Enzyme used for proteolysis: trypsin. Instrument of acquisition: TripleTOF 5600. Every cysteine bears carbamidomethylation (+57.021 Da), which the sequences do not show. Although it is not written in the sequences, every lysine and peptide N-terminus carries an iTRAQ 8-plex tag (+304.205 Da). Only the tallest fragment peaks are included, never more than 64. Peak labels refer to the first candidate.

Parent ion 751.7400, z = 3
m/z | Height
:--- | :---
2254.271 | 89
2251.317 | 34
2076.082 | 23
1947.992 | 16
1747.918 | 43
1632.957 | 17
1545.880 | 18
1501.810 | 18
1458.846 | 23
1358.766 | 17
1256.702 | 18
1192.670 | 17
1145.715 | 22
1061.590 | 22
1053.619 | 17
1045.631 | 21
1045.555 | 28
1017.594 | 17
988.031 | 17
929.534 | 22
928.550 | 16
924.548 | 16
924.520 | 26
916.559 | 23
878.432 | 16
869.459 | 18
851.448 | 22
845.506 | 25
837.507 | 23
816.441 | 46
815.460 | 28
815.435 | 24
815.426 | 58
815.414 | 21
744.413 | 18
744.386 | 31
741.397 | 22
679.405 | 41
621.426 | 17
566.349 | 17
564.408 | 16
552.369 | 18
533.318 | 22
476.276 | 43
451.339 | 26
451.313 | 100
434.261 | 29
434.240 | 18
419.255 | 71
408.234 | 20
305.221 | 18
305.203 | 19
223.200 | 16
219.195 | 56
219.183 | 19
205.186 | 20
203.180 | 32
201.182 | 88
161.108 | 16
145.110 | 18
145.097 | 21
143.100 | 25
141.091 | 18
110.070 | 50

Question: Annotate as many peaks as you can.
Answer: 451.31 y(1) +K, 564.41 y(2) +L, 621.43 y(3) +G, 837.51 y(5) +ES, 419.26 y(5)++, 924.52 y(6) +S, 1061.59 y(7) +H, 434.26 b(1) +E, 533.32 b(2) +V, 845.51 b(5) +LQA, 1192.67 b(8) +AEF, 110.07 immonium H

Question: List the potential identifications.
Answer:
- EVLQAAEFHSESGLK, probability 0.99

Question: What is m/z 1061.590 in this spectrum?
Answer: At m/z 1061.590 the ion is y(7), which denotes the last 7 residues (HSESGLK), charge 1+.

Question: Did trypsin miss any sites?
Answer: It has none.

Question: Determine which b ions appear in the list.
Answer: b1, b2, b5 and b8.